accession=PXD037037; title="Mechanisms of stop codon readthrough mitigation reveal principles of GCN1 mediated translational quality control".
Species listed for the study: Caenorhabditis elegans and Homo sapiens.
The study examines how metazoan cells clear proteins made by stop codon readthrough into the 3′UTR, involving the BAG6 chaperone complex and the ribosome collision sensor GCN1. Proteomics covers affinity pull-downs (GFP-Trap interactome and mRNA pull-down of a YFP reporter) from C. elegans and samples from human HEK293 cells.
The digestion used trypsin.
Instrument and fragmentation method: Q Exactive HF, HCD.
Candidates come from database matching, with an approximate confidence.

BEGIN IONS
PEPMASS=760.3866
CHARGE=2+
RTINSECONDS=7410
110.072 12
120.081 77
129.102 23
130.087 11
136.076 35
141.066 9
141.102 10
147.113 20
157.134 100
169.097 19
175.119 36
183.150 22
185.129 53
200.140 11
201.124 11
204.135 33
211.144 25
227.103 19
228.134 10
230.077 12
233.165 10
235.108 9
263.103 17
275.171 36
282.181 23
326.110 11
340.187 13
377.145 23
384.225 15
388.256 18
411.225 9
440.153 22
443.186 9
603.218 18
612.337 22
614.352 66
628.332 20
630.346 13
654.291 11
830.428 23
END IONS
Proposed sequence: no confident match
Neutral mass: 1518.759 Da